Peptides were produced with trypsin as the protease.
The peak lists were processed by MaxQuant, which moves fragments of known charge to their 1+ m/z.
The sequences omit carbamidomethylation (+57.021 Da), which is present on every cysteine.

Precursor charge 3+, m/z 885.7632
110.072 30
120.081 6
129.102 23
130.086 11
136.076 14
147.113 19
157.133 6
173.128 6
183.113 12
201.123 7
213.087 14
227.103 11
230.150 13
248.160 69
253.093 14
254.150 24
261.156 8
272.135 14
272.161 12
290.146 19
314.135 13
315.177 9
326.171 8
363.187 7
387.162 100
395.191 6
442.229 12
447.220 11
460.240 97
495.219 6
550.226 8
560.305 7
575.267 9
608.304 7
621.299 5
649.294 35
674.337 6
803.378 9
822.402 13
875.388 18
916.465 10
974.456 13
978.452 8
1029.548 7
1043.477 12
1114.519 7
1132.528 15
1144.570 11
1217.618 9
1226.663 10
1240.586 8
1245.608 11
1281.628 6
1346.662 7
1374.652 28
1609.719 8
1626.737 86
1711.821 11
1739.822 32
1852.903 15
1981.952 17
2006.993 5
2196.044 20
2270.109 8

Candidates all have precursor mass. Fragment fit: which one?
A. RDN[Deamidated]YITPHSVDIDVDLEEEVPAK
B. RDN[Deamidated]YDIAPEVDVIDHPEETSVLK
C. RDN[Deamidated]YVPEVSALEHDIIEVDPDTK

Option C: RDN[Deamidated]YVPEVSALEHDIIEVDPDTK. Count the b and y ions that match: 5 for A, 4 for B and 26 for C.

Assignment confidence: 0.99
What each peak is:
y1 +K 147.113
y2 +T 248.160
y3 +D 363.187
y4 +P 460.240
y5 +D 575.267
y6 +V 674.337
y7 +E 803.378
y8 +I 916.465
y9 +I 1029.548
y10 +D 1144.570
y11 +H 1281.628
y18 2006.993
b2 +RD 272.135
b3 +N[Deamidated] 387.162
b4 +Y 550.226
b5 +V 649.294
b7 +PE 875.388
b8 +V 974.456
b10 +SA 1132.528
b11 +L 1245.608
b12 +E 1374.652
b14 +HD 1626.737
b15 +I 1739.822
b16 +I 1852.903
b17 +E 1981.952
b19 +VD 2196.044
y1-H2O 129.102
y1-NH3 130.086
y2-H2O 230.150
y4-H2O 442.229
b9-H2O 1043.477
b10-H2O 1114.519
b14-NH3 1609.719
a5 621.299
a11 1217.618
a12 1346.662
a15 1711.821
internal DP 213.087
internal PE 227.103
internal HD 253.093
internal SAL-H2O 254.150
internal SAL 272.161
internal PDT 314.135
internal VPE 326.171
internal LEHD 495.219
immonium H 110.072
immonium Y 136.076